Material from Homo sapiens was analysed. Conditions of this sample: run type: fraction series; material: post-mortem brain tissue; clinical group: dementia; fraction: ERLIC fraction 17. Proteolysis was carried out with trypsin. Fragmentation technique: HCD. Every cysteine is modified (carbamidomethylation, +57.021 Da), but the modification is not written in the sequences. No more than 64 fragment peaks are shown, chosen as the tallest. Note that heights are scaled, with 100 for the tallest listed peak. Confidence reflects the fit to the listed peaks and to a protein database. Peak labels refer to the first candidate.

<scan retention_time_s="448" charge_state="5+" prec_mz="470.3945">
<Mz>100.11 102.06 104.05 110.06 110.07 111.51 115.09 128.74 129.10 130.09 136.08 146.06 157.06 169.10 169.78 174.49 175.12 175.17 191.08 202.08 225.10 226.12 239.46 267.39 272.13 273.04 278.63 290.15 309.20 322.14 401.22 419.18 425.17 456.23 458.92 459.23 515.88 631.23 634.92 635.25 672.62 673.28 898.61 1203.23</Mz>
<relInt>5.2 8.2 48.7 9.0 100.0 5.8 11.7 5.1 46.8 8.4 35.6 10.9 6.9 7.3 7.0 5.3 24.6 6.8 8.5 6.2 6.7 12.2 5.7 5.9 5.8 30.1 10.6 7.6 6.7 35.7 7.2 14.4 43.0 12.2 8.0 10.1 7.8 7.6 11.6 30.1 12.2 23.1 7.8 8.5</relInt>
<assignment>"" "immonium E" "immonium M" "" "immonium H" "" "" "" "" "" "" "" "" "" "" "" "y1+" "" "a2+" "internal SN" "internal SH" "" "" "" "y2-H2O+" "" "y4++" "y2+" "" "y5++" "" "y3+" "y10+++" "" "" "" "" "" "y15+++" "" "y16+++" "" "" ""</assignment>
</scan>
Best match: MSNLENDRDERDDDSHEDR, highly likely
Mods: none
Calculated mass: 2346.9367 Da
Error: -0.3 ppm
Intensity explained: 49%
Bond coverage: 8 of 18
Protein: VWFA and cache domain-containing protein 1 (CACHD1, Q5VU97)
Location: 1141-1159
Organism: Homo sapiens
Observed mass: 2346.936 Da